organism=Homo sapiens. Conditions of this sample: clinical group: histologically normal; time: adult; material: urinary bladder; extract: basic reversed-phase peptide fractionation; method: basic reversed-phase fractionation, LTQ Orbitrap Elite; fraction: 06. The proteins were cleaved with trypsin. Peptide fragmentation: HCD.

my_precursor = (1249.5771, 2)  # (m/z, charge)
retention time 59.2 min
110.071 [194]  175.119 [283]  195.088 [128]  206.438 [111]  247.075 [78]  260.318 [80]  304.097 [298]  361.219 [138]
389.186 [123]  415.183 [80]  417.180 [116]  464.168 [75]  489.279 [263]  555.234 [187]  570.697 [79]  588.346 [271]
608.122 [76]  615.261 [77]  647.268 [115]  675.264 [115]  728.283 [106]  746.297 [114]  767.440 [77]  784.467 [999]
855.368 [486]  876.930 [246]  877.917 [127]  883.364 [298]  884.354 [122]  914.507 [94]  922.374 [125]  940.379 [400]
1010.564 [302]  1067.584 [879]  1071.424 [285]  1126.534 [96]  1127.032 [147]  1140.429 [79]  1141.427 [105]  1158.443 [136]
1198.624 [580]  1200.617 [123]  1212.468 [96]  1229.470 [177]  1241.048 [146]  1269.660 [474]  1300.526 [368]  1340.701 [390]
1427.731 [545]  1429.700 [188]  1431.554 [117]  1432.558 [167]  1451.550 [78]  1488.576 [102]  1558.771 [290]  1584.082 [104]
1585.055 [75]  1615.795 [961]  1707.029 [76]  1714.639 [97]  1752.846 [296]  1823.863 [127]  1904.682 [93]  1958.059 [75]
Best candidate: MDGLEEAHGMSAAMGPEPVVQSVR
Est. probability: 99%
Matched intensity: 82%
From protein: Inter-alpha-trypsin inhibitor heavy chain H5 (ITIH5, Q86UX2)
Organism: Homo sapiens
Residues the ladder does not order: M1-D2, P16-E17, P18-V19, S22-V23
Ion assignments: 784.467: y7; 1615.795: y16; 1067.584: y10; 1198.624: y11; 1427.731: y14; 855.368: a8; 1269.660: y12; 940.379: b9; 1340.701: y13; 1300.526: b13; 1010.564: y9; 304.097: b3; 883.364: b8; 1752.846: y17; 1558.771: y15; 1071.424: b10; 175.119: y1; 588.346: y5; 489.279: y4; 876.930: y17^2; 110.071: immonium H; 1432.558: b14 isotope; 1127.032: y22^2 isotope; 1241.048: precursor-NH3^2; 361.219: y3; 1158.443: b11; 195.088: internal HG; 922.374: b9-H2O; 389.186: a4; 1431.554: b14; 417.180: b4; 647.268: a6; 675.264: b6; 746.297: b7; 728.283: b7-H2O; 1488.576: b15; 1126.534: y22^2; 415.183: internal DGLE; 247.075: b2; 767.440: y7-NH3